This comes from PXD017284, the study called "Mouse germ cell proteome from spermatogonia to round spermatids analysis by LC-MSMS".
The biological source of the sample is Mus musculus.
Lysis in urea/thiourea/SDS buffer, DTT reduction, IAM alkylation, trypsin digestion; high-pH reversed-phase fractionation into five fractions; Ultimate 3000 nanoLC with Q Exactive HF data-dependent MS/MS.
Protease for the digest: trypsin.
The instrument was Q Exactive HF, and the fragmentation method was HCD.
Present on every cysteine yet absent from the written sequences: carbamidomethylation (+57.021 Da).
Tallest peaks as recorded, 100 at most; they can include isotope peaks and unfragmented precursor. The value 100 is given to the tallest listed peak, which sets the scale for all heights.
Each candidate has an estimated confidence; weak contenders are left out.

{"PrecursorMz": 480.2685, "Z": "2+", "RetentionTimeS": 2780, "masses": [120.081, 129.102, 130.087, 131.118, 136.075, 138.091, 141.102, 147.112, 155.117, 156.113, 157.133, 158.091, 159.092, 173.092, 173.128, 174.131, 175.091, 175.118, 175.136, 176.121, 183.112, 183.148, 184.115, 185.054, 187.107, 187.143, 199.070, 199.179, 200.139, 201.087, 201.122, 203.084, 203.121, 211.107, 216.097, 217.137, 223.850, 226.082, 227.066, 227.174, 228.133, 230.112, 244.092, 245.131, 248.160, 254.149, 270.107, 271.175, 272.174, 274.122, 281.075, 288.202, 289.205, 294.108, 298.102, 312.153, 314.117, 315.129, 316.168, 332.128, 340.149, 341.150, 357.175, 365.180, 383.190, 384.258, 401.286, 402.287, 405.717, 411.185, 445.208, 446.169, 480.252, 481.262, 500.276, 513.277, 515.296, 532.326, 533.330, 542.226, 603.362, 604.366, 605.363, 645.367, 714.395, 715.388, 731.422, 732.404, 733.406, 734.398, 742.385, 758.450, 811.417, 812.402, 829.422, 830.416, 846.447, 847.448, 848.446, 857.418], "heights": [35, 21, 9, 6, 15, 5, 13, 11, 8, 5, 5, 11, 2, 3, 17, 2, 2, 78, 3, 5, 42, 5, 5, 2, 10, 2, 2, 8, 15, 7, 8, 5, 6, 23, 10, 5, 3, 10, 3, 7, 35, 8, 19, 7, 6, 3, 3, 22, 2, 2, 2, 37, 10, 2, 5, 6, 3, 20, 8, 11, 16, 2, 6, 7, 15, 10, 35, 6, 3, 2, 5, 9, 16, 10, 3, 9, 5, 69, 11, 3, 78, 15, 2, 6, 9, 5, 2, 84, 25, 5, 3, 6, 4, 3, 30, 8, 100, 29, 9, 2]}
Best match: INEAMLIR [confident]
Modified residues: none; Molecular formula: C41H74N12O12S; Monoisotopic mass: 958.5270 Da; Error: -4.7 ppm; Matched intensity: 70%; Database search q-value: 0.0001; Observed mass: 958.522 Da; Order not shown by the fragments: none
Fragment assignments: y1+ 175.12; y2+ 288.20; y3+ 401.29; y4+ 532.33; y5+ 603.36; y6+ 732.40; y7+ 846.45; b2+ 228.13; b3+ 357.18; y1-NH3+ 158.09; y2-NH3+ 271.18; y3-NH3+ 384.26; y4-NH3+ 515.30; y6-H2O+ 714.40; y7-NH3+ 829.42; b2-NH3+ 211.11; b3-NH3+ 340.15; b4-NH3+ 411.19; b5-NH3+ 542.23; a2+ 200.14; internal-EA-CO 173.09; internal-AM-CO 175.09; internal-LI-CO 199.18; internal-EA 201.09; internal-AM 203.08; internal-NE-CO 216.10; internal-ML-CO 217.14; internal-NE-H2O 226.08; internal-LI 227.17; internal-NE 244.09; internal-ML 245.13; internal-EAM-H2O 314.12; internal-NEA 315.13; internal-AML 316.17; internal-EAM 332.13; internal-EAML 445.21; internal-NEAM 446.17; y1+ 13C 176.12; y2+ 13C 289.21; b3-NH3+ 13C 341.15; y3+ 13C 402.29; y4+ 13C 533.33; y5+ 13C 604.37; y5+ 13C2 605.36; y6+ 13C 733.41; y7+ 13C 847.45; y7+ 13C2 848.45